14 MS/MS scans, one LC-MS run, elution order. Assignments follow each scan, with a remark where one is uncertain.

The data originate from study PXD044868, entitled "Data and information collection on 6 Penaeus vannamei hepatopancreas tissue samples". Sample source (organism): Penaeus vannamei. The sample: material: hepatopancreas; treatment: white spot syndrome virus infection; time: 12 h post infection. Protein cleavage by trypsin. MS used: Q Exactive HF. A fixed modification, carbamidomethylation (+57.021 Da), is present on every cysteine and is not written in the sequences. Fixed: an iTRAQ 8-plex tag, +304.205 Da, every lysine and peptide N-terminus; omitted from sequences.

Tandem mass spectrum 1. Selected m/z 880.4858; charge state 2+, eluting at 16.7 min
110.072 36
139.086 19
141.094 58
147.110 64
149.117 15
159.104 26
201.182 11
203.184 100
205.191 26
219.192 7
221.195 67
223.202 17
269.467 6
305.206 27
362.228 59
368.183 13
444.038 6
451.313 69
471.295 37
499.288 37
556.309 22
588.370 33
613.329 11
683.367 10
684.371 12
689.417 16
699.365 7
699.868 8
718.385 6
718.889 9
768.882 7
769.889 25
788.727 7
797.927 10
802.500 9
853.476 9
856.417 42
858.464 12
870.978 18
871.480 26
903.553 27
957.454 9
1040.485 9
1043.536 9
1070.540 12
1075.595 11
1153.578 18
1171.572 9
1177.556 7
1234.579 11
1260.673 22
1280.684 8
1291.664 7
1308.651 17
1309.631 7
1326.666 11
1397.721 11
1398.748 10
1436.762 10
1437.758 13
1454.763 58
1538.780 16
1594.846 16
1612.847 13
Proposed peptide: GHGGAGDTLTHK isolated at M+1 (prob. 99%)
Identified fragments:
- imm(H), 110.072
- b1, 362.228
- y1, 451.313
- a2, 471.295
- b2, 499.288
- b3, 556.309
- y2, 588.370
- b4, 613.329
- b5, 684.371
- y3, 689.417
- y11++, 699.365
- y11++ M+1, 699.868
- y4, 802.500
- b7, 856.417
- precursor-H2O++, 870.978
- precursor-H2O++ M+1, 871.480
- y5, 903.553
- b8, 957.454
- b9, 1070.540
- y7, 1075.595
- b10-H2O, 1153.578
- y10, 1260.673
- b11, 1308.651
- y11, 1397.721

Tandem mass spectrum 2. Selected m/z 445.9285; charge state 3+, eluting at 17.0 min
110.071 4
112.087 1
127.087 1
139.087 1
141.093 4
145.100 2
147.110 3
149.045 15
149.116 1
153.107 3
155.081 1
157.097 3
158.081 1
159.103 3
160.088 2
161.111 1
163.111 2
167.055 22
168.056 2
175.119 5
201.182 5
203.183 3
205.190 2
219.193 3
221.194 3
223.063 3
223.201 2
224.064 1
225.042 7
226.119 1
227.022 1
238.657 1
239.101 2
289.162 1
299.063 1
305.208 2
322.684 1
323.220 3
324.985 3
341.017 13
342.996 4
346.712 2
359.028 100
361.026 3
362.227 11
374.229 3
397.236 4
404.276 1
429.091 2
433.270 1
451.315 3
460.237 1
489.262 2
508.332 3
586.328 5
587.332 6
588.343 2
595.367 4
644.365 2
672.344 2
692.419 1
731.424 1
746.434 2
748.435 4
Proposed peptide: GPQGPSGK (prob. 70%)
Identified fragments:
- intact tag, 305.208
- y4++, 346.712
- b1, 362.227
- y1, 451.315
- y2, 508.332
- b3, 587.332
- y3, 595.367
- b4, 644.365
- y4, 692.419
- y5-H2O, 731.424

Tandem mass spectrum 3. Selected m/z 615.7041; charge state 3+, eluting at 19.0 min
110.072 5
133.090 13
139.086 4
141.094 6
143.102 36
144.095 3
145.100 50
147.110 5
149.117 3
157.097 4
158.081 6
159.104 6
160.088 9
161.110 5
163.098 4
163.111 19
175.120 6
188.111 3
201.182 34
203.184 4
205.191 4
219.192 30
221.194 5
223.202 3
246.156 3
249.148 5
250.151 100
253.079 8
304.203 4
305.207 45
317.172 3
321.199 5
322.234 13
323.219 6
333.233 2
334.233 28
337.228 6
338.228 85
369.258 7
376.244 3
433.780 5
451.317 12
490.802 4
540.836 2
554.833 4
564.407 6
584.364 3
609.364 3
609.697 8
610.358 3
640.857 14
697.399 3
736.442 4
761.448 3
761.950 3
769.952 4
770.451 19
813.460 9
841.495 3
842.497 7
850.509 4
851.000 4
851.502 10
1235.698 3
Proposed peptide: KENQGDIK isolated at M+1 (prob. 80%)
Identified fragments:
- b1++, 369.258
- b2++, 433.780
- y1, 451.317
- b3++, 490.802
- b4++, 554.833
- y2, 564.407
- precursor-H2O+++, 609.364
- precursor-NH3+++, 609.697
- b6++, 640.857
- b7++, 697.399
- y4, 736.442

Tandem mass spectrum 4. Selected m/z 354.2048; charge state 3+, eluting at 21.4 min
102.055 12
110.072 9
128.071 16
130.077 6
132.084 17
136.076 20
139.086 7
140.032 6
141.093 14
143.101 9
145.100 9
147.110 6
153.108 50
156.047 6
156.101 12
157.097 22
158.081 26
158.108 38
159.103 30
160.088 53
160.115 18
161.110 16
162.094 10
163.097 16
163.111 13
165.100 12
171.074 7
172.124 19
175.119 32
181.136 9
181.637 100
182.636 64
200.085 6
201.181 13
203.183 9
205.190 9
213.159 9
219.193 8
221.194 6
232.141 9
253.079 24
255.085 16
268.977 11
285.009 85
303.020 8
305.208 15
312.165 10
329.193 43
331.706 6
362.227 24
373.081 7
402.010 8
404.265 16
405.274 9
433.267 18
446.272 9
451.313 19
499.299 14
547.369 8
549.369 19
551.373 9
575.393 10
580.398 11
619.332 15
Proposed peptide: GAEGLPGR (prob. 99%)
Identified fragments:
- imm(E), 102.055
- y3++, 165.100
- y1, 175.119
- y2, 232.141
- y3-NH3, 312.165
- y3, 329.193
- b1, 362.227
- a2, 405.274
- b2, 433.267
- y5, 499.299
- b4, 619.332

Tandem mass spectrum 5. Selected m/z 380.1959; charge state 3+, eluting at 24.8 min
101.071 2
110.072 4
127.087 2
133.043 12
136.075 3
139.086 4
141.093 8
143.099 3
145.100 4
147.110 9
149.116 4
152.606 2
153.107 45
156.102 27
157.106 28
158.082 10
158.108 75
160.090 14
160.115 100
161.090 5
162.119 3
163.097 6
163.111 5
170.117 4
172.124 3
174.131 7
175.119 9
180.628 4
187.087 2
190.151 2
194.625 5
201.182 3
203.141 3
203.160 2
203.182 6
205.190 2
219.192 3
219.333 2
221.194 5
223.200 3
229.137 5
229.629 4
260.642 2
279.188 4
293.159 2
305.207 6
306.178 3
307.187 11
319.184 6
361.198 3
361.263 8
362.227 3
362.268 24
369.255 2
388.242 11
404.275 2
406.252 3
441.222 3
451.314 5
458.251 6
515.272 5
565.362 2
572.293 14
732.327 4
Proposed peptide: TCGGPWR isolated at M+1 (prob. 90%)
Identified fragments:
- imm(C(cam)), 133.043
- y1, 175.119
- y3++, 229.629
- y2, 361.198
- y3-NH3, 441.222
- y3, 458.251
- y4, 515.272
- y5, 572.293
- y6, 732.327

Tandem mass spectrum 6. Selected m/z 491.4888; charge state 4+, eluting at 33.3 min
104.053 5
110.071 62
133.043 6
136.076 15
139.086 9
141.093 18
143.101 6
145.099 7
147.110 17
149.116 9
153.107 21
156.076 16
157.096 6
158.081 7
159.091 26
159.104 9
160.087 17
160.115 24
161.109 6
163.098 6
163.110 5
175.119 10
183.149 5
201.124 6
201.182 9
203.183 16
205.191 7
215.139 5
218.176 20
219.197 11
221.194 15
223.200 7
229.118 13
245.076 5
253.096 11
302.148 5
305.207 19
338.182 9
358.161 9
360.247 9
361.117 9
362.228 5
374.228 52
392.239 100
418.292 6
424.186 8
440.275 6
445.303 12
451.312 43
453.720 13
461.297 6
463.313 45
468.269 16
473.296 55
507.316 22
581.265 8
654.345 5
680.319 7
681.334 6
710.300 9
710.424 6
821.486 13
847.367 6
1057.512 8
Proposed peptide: YWHDPLHENEYR (prob. 85%)
Identified fragments:
- imm(H), 110.071
- imm(Y), 136.076
- imm(W), 159.091
- y1, 175.119
- y2, 338.182
- y6++, 424.186
- a1, 440.275
- b4++, 453.720
- b1, 468.269
- y4, 581.265
- b2, 654.345
- y5, 710.300
- y6, 847.367
- y8, 1057.512

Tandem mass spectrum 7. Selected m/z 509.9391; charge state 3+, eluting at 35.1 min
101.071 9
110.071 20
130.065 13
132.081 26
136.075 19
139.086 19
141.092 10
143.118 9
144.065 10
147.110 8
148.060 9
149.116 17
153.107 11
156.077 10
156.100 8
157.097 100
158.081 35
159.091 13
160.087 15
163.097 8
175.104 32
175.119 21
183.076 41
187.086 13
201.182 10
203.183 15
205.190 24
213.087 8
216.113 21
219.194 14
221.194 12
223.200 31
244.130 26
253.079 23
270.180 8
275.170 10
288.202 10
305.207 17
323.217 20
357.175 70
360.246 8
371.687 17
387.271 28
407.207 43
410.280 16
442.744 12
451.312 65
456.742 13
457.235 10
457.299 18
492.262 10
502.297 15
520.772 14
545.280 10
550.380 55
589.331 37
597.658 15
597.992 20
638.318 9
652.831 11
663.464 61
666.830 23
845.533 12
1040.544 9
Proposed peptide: HGQDAVAGINLE (prob. 99%)
Identified fragments:
- imm(Q), 101.071
- imm(H), 110.071
- y1, 148.060
- y3-H2O, 357.175
- b4++, 371.687
- b5++, 407.207
- b6++, 456.742
- b7++, 492.262
- b8++, 520.772
- y5, 545.280
- b8, 1040.544

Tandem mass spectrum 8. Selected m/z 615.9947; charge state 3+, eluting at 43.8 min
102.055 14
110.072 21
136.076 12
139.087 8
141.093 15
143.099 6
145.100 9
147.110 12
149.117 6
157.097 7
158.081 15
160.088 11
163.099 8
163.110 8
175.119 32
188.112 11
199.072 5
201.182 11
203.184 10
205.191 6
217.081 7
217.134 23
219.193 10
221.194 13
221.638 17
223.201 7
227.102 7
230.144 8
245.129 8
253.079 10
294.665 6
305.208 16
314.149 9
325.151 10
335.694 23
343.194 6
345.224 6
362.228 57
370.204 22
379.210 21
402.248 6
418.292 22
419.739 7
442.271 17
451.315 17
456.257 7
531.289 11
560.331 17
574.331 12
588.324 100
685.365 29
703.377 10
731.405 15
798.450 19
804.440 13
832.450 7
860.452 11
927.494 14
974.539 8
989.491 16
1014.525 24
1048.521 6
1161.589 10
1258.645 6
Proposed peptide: HLDSVEESLENLR isolated at M+1 (prob. 99%)
Identified fragments:
- imm(E), 102.055
- imm(H), 110.072
- y1, 175.119
- b1++, 221.638
- b3++, 335.694
- b4-H2O++, 370.204
- b4++, 379.210
- y3, 402.248
- b5-H2O++, 419.739
- b1, 442.271
- y4, 531.289
- y6, 731.405
- y7, 860.452
- y8, 989.491

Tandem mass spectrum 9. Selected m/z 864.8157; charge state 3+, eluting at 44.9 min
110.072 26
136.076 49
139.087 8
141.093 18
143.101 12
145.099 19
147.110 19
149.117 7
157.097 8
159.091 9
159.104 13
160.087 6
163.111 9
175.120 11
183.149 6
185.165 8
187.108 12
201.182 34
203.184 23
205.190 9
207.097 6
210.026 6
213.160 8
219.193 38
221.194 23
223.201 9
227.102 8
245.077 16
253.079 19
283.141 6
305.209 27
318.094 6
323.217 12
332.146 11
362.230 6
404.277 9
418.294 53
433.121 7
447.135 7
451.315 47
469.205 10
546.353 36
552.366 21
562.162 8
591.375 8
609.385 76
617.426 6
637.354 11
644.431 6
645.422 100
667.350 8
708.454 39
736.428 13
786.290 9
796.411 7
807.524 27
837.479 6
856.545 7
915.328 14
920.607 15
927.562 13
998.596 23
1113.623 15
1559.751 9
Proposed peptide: IQVPNAADN[Deamidated]SDEIIVVGTK (prob. 85%); else IQVPNAADNSDEIIVVGTK isolated at M+1 (prob. 5%)
Identified fragments (first sequence):
- VG internal, 157.097
- IV-CO internal, 185.165
- IV internal, 213.160
- DE internal, 245.077
- PNA internal, 283.141
- DN[Deamidated]S internal, 318.094
- b1, 418.294
- DN[Deamidated]SD internal, 433.121
- N[Deamidated]SDE internal, 447.135
- y1, 451.315
- PNAAD internal, 469.205
- b2, 546.353
- y2, 552.366
- y3-H2O, 591.375
- y3, 609.385
- a3, 617.426
- b3, 645.422
- y4, 708.454
- y5, 807.524
- y6, 920.607
- b6, 927.562
- b7, 998.596
- b8, 1113.623
- b12, 1559.751

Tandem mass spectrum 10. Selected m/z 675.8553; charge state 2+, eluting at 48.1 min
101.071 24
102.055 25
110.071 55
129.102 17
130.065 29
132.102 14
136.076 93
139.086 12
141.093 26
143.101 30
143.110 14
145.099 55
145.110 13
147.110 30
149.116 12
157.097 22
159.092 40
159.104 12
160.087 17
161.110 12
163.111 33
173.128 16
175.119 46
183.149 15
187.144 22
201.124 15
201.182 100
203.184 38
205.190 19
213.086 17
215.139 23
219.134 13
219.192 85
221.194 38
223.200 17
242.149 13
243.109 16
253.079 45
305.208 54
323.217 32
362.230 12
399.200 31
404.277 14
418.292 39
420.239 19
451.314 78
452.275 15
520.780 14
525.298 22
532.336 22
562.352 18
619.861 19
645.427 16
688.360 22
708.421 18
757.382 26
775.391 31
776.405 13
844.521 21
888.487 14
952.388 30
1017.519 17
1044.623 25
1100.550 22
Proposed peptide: GYYSLETLT (prob. 98%)
Identified fragments:
- y1-H2O, 102.055
- imm(Y), 136.076
- y2-H2O, 215.139
- b1, 362.230
- b2, 525.298
- b3, 688.360
- b4-H2O, 757.382
- b4, 775.391
- b5, 888.487
- b6, 1017.519
- b7-H2O, 1100.550

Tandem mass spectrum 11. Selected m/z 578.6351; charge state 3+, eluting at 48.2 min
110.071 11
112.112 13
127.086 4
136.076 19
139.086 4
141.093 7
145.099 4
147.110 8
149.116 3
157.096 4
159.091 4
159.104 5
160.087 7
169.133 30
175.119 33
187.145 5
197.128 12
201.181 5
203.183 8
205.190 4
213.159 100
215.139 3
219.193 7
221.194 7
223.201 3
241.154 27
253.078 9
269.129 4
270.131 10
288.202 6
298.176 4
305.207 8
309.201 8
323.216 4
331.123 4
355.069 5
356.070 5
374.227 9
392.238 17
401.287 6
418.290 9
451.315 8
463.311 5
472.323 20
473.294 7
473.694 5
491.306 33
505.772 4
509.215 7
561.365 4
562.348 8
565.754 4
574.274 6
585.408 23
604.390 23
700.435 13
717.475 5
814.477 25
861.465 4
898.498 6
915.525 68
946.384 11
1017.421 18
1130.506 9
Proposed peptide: SVILAGMS[Dehydrated]DFHDR (prob. 55%); else SVILAGMSD[Dehydrated]FHDR (prob. 30%)
Identified fragments (first sequence):
- imm(H), 110.071
- y1, 175.119
- b1, 392.238
- a2, 463.311
- b2-H2O, 473.294
- y8++, 473.694
- b2, 491.306
- y9++, 509.215
- y10++, 565.754
- y4, 574.274
- b3, 604.390
- b4, 717.475
- y8, 946.384
- y9, 1017.421
- y10, 1130.506

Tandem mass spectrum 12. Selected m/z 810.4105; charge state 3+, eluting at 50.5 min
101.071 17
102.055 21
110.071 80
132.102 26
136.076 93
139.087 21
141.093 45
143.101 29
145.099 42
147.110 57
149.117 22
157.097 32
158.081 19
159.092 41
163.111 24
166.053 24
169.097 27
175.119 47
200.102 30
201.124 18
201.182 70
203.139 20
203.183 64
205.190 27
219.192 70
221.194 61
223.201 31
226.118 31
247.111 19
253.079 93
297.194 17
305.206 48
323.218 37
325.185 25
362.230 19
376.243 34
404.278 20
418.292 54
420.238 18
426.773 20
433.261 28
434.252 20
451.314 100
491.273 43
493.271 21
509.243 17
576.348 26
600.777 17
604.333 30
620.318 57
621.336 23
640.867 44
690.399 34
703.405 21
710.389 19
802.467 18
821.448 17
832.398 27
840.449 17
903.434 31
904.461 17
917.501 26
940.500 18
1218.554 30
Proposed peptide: ADEPDAGGGSGVGELSPAGVAQAL (prob. 90%)
Identified fragments:
- imm(Q), 101.071
- imm(E), 102.055
- y1, 132.102
- y2, 203.139
- b2, 491.273
- b3, 620.318
- b5, 832.398
- b6, 903.434
- b11, 1218.554

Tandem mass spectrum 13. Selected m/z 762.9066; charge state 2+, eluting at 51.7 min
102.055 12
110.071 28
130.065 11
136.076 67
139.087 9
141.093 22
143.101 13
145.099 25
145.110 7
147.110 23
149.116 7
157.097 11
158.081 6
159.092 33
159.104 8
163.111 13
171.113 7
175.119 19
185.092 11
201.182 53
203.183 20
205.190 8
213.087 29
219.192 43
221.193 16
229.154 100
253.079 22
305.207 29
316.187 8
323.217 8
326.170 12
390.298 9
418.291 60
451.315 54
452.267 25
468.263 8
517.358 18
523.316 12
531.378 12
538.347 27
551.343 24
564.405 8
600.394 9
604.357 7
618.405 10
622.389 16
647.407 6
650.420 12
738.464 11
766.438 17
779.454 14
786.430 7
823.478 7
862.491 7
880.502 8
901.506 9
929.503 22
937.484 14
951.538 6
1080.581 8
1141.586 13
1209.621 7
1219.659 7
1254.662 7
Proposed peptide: FVVETAEESPL (prob. 99%)
Identified fragments:
- imm(E), 102.055
- y2, 229.154
- y3, 316.187
- b2, 551.343
- b4, 779.454
- b5-H2O, 862.491
- b5, 880.502
- b6, 951.538
- b7, 1080.581
- b8, 1209.621

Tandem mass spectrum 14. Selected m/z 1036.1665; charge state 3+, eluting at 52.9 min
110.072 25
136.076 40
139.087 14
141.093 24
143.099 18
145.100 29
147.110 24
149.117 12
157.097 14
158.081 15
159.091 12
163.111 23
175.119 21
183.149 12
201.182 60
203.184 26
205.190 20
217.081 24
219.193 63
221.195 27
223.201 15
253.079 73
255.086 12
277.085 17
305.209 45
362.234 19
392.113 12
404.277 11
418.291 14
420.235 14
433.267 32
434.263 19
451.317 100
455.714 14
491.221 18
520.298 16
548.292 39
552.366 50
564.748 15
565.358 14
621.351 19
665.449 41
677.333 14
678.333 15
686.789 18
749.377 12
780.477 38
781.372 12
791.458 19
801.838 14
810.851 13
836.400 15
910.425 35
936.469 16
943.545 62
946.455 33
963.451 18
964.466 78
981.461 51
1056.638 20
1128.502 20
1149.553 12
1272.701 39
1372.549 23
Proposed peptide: GGTTCEAM[Oxidation]EDFTGGVSEIYDLTK isolated at M+1 (prob. 99%)
Identified fragments:
- imm(Y), 136.076
- b1, 362.234
- M[Oxidation]ED internal, 392.113
- y1, 451.317
- b3, 520.298
- y2, 552.366
- b4, 621.351
- y3, 665.449
- y4, 780.477
- b5, 781.372
- b6, 910.425
- y5, 943.545
- b7-H2O, 963.451
- b7, 981.461
- b8, 1128.502
- y8, 1272.701